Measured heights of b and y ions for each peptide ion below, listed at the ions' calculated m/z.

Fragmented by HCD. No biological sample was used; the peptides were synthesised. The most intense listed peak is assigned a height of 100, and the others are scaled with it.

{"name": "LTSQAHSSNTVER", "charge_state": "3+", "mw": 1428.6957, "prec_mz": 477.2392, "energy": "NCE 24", "data": {"175.1190": [2, "y1"], "215.1390": [16, "b2"], "304.1616": [1, "y2"], "403.2299": [2, "y3"], "465.2254": [13, "y8^2"], "500.7440": [6, "y9^2"], "504.2776": [2, "y4"], "564.7733": [4, "y10^2"], "608.2892": [100, "y11^2"], "618.3206": [1, "y5"], "658.8131": [61, "y12^2"], "705.3526": [2, "y6"], "792.3846": [4, "y7"], "929.4435": [2, "y8"], "1000.4807": [1, "y9"]}}

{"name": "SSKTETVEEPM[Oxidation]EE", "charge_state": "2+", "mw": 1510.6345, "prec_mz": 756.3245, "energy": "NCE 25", "data": {"148.0604": [3, "y1"], "277.1030": [6, "y2"], "303.1663": [4, "b3"], "404.2140": [3, "b4"], "424.1384": [6, "y3"], "521.1912": [100, "y4"], "533.2566": [9, "b5"], "544.7590": [2, "b10^2"], "618.2767": [4, "b11^2"], "634.3043": [8, "b6"], "650.2338": [11, "y5"], "682.7979": [4, "b12^2"], "733.3727": [21, "b7"], "779.2764": [10, "y6"], "862.4153": [14, "b8"], "878.3448": [4, "y7"], "979.3925": [3, "y8"], "991.4578": [37, "b9"], "1088.5106": [2, "b10"], "1209.4828": [1, "y10"], "1235.5460": [9, "b11"], "1364.5886": [1, "b12"]}}

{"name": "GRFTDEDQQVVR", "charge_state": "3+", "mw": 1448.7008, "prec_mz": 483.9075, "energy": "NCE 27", "data": {"175.1190": [41, "y1"], "187.1315": [2, "y3^2"], "214.1299": [10, "b2"], "251.1608": [3, "y4^2"], "274.1874": [67, "y2"], "289.1401": [3, "b5^2"], "315.1901": [4, "y5^2"], "353.6614": [9, "b6^2"], "361.1983": [7, "b3"], "372.7036": [2, "y6^2"], "373.2558": [100, "y3"], "411.1748": [24, "b7^2"], "462.2459": [22, "b4"], "475.2041": [11, "b8^2"], "501.3144": [92, "y4"], "539.2334": [7, "b9^2"], "577.2729": [61, "b5"], "588.7676": [1, "b10^2"], "629.3729": [20, "y5"], "706.3155": [41, "b6"], "744.3999": [8, "y6"], "821.3424": [34, "b7"], "949.4010": [10, "b8"], "1077.4596": [4, "b9"]}}

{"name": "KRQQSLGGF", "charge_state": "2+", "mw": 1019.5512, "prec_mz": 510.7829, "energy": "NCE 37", "data": {"166.0863": [100, "y1"], "223.1077": [47, "y2"], "271.1639": [2, "b4^2"], "280.1292": [14, "y3"], "285.2033": [7, "b2"], "314.6799": [9, "b5^2"], "371.2219": [7, "b6^2"], "393.2133": [3, "y4"], "399.7327": [6, "b7^2"], "413.2619": [6, "b3"], "428.2434": [5, "b8^2"], "541.3205": [19, "b4"], "628.3525": [22, "b5"], "741.4366": [24, "b6"], "798.4581": [23, "b7"], "855.4796": [24, "b8"], "892.4636": [9, "y8"]}}

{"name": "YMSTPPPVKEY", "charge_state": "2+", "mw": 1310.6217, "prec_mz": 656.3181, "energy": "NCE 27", "data": {"182.0812": [4, "y1"], "295.1111": [26, "b2"], "311.1237": [1, "y2"], "366.7000": [4, "y6^2"], "382.1431": [7, "b3"], "415.2263": [21, "y7^2"], "439.2187": [6, "y3"], "483.1908": [2, "b4"], "635.3399": [8, "y5"], "732.3926": [28, "y6"], "829.4454": [100, "y7"], "873.4175": [1, "b8"], "930.4931": [7, "y8"], "1017.5251": [28, "y9"], "1130.5551": [2, "b10"], "1148.5657": [3, "y10"]}}

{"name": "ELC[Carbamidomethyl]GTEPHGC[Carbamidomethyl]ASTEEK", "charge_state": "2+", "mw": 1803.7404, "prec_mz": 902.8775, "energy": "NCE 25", "data": {"276.1554": [14, "y2"], "403.1646": [14, "b3"], "690.2763": [21, "b6"], "701.7988": [14, "y13^2"], "781.8141": [64, "y14^2"], "838.3561": [21, "y15^2"], "881.3669": [29, "y8"], "924.3880": [14, "b8"], "1115.4786": [100, "y10"], "1244.5212": [14, "y11"], "1402.5903": [21, "y13"], "1529.5995": [14, "b14"]}}

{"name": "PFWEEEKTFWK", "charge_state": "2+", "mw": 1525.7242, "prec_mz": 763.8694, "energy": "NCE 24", "data": {"147.1128": [24, "y1"], "245.1284": [57, "b2"], "333.1921": [28, "y2"], "431.2078": [28, "b3"], "560.2504": [19, "b4"], "581.3082": [30, "y4"], "641.8088": [74, "y9^2"], "709.4032": [17, "y5"], "715.3430": [86, "y10^2"], "818.3356": [19, "b6"], "838.4457": [19, "y6"], "967.4883": [32, "y7"], "1096.5310": [27, "y8"], "1194.5466": [31, "b9"], "1282.6102": [100, "y9"], "1380.6259": [29, "b10"], "1429.6787": [17, "y10"]}}

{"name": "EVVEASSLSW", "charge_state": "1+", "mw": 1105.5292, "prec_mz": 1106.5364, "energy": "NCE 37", "data": {"205.0972": [7, "y1"], "229.1183": [100, "b2"], "292.1292": [12, "y2"], "328.1867": [23, "b3"], "457.2293": [16, "b4"], "528.2664": [7, "b5"]}}

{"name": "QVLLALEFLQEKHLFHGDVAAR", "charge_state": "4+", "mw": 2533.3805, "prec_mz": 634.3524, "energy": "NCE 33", "data": {"175.1190": [42, "y1"], "228.1343": [36, "b2"], "341.2183": [18, "b3"], "363.1881": [35, "y7^2"], "416.2616": [21, "y4"], "540.9584": [14, "y14^3"], "561.7938": [33, "y10^2"], "588.3100": [66, "y6"], "589.9811": [37, "y15^3"], "625.8412": [44, "y11^2"], "632.9954": [53, "y16^3"], "670.6901": [70, "y17^3"], "690.3625": [50, "y12^2"], "694.3691": [100, "y18^3"], "725.3689": [39, "y7"], "732.0638": [57, "y19^3"], "754.3918": [36, "y13^2"], "769.7585": [28, "y20^3"], "810.9339": [45, "y14^2"], "872.4373": [42, "y8"], "884.4681": [54, "y15^2"], "948.9894": [78, "y16^2"], "985.5214": [20, "y9"], "1005.5314": [21, "y17^2"], "1041.0499": [32, "y18^2"], "1097.5920": [12, "y19^2"], "1122.5803": [21, "y10"]}}

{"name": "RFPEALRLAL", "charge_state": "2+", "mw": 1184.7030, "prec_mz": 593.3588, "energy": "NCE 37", "data": {"132.1019": [24, "y1"], "203.1390": [20, "y2"], "301.1583": [3, "b5^2"], "304.1768": [21, "b2"], "357.7003": [6, "b6^2"], "435.7509": [53, "b7^2"], "441.7740": [12, "y8^2"], "472.3242": [4, "y4"], "492.2929": [8, "b8^2"], "515.3082": [4, "y9^2"], "527.8115": [13, "b9^2"], "530.2722": [30, "b4"], "601.3093": [50, "b5"], "656.4454": [36, "y6"], "714.3933": [26, "b6"], "785.4880": [14, "y7"], "882.5407": [100, "y8"], "1029.6091": [41, "y9"]}}

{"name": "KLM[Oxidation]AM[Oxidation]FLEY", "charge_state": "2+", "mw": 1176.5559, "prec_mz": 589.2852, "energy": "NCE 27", "data": {"182.0812": [100, "y1"], "242.1863": [1, "b2"], "304.1508": [14, "b5^2"], "311.1237": [13, "y2"], "377.6850": [12, "b6^2"], "389.2217": [7, "b3"], "424.2078": [2, "y3"], "434.2270": [9, "b7^2"], "460.2588": [4, "b4"], "498.7483": [4, "b8^2"], "571.2762": [2, "y4"], "607.2942": [36, "b5"], "754.3626": [93, "b6"], "867.4467": [63, "b7"], "996.4893": [65, "b8"]}}

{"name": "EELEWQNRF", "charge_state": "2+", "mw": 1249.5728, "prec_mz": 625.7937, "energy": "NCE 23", "data": {"166.0863": [70, "y1"], "259.0925": [43, "b2"], "322.1874": [12, "y2"], "372.1765": [18, "b3"], "436.2303": [31, "y3"], "496.7511": [21, "y7^2"], "501.2191": [11, "b4"], "543.2542": [30, "b8^2"], "564.2889": [68, "y4"], "750.3682": [100, "y5"], "879.4108": [56, "y6"], "992.4948": [35, "y7"]}}

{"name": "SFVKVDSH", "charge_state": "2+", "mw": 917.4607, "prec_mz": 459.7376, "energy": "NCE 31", "data": {"156.0768": [89, "y1"], "235.1077": [100, "b2"], "243.1088": [74, "y2"], "293.1532": [21, "y5^2"], "334.1761": [13, "b3"], "342.6874": [26, "y6^2"], "358.1357": [36, "y3"], "416.2216": [17, "y7^2"], "457.2041": [70, "y4"], "561.3395": [11, "b5"], "585.2991": [92, "y5"], "676.3665": [17, "b6"], "684.3675": [72, "y6"], "763.3985": [6, "b7"]}}

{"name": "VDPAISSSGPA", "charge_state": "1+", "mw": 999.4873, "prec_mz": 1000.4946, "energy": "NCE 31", "data": {"187.1077": [75, "y2"], "215.1026": [2, "b2"], "244.1292": [34, "y3"], "312.1554": [18, "b3"], "331.1612": [25, "y4"], "383.1925": [100, "b4"], "418.1932": [16, "y5"], "496.2766": [93, "b5"], "505.2253": [39, "y6"], "583.3086": [41, "b6"], "618.3093": [15, "y7"], "670.3406": [18, "b7"], "757.3727": [19, "b8"], "786.3992": [59, "y9"], "814.3941": [27, "b9"], "901.4261": [2, "y10"]}}